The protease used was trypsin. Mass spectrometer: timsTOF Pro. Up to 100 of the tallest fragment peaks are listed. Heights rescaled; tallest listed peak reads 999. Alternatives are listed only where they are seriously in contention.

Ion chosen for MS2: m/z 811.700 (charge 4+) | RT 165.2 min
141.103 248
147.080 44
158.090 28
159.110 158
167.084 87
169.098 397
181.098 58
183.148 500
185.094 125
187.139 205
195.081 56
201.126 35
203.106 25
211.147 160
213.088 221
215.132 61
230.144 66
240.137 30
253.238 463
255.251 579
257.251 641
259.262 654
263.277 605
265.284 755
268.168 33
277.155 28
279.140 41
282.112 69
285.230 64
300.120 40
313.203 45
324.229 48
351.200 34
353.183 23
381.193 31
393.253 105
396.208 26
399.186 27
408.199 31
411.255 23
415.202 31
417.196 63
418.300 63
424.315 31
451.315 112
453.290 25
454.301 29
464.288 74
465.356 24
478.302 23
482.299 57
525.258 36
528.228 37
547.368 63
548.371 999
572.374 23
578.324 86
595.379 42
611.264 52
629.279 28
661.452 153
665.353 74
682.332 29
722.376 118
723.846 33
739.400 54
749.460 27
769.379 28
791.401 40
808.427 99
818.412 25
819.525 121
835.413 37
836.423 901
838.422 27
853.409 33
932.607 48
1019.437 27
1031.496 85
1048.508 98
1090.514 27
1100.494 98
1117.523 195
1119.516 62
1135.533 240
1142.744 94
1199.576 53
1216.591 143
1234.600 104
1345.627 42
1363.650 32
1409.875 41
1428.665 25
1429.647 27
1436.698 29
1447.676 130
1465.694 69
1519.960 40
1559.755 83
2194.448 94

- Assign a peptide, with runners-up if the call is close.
  1) (tmtpro)-LC(cam)SGNPDSVETLEQPAVPILSALPK(tmtpro) - 99%

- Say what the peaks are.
  300.120 is PDS internal, 324.229 is PIL internal, 399.186 is PDSV internal, 417.196 is SVET internal, 418.300 is b1, 451.315 is y1, 478.302 is PAVPI internal, 482.299 is PILSA internal, 528.228 is PDSVE internal, 548.371 is y2, 578.324 is b2, 595.379 is PILSAL internal, 629.279 is PDSVET internal, 661.452 is y3, 665.353 is b3, 722.376 is b4, 808.427 is a5, 818.412 is b5-H2O, 819.525 is y5, 836.423 is b5, 932.607 is y6, 1031.496 is b7-NH3, 1048.508 is b7, 1117.523 is b8-H2O, 1135.533 is b8, 1142.744 is y8, 1216.591 is b9-H2O, 1234.600 is b9, 1345.627 is b10-H2O, 1363.650 is b10, 1447.676 is b11-NH3, 1519.960 is y12-H2O, 1559.755 is b12-H2O

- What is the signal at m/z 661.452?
  The ion at m/z 661.452 is y3, corresponding to the last 3 residues (LPK), charge 1+.